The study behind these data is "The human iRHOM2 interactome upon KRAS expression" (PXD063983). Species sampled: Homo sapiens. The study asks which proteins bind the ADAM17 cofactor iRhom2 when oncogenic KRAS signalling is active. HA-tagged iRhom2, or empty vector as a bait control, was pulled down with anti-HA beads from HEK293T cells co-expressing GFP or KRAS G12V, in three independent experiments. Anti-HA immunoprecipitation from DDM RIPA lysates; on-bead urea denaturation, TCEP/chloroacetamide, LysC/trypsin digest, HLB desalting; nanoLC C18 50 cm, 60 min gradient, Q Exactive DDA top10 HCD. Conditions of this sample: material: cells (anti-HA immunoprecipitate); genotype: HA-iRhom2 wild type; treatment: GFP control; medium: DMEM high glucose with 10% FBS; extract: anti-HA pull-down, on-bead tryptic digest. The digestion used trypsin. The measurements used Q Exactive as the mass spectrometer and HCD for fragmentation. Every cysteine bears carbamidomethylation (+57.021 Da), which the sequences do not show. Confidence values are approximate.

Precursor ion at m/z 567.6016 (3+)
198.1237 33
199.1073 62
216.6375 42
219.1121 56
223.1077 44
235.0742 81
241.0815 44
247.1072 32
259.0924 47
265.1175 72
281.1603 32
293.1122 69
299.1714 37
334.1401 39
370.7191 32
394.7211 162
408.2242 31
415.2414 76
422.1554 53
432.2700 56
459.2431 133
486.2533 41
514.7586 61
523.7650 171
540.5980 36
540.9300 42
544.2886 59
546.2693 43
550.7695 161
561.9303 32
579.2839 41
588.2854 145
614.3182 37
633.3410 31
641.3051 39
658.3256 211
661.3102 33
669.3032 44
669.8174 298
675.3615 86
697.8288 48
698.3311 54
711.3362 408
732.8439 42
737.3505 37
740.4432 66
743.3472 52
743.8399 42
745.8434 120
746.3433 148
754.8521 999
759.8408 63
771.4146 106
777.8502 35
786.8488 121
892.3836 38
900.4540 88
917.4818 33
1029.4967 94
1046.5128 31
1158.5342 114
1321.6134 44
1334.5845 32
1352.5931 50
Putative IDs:
1) KSM[+15.9949]YEEEINETRR [99%]
Calculated monoisotopic mass: 1699.7835 Da; Precursor error: -0.3 ppm; Explained intensity: 75%; Cleavages seen: 10 of 12; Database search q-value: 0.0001; Species: Homo sapiens; Measured neutral mass: 1699.783 Da; Order taken from the database: T11-R13
Peak labels: 198.1237 b2-H2O, 199.1073 b2-NH3, 216.6375 y3(2+), 235.0742 int. SM[+15.9949], 241.0815 int. EE-H2O, 259.0924 int. EE, 265.1175 int. YE-CO, 281.1603 y4(2+), 293.1122 int. YE, 299.1714 b3-CH4SO, 394.7211 y6(2+), 415.2414 y3-NH3, 422.1554 int. YEE, 432.2700 y3, 459.2431 y7(2+), 514.7586 y8-H2O(2+), 523.7650 y8(2+), 544.2886 y4-NH3, 546.2693 precursor-CH4SO(3+), 561.9303 precursor-NH3(3+), 579.2839 y9-H2O(2+), 588.2854 y9(2+), 658.3256 y5-NH3, 661.3102 y10-NH3(2+), 669.8174 y10(2+), 675.3615 y5, 711.3362 y11-CH4SO(2+), 743.3472 y11(2+), 754.8521 b12-H2O(2+), 771.4146 y6-NH3, 777.8502 y12-H2O(2+), 786.8488 y12(2+), 900.4540 y7-NH3, 917.4818 y7, 1029.4967 y8-NH3, 1046.5128 y8, 1158.5342 y9-NH3, 1321.6134 y10-NH3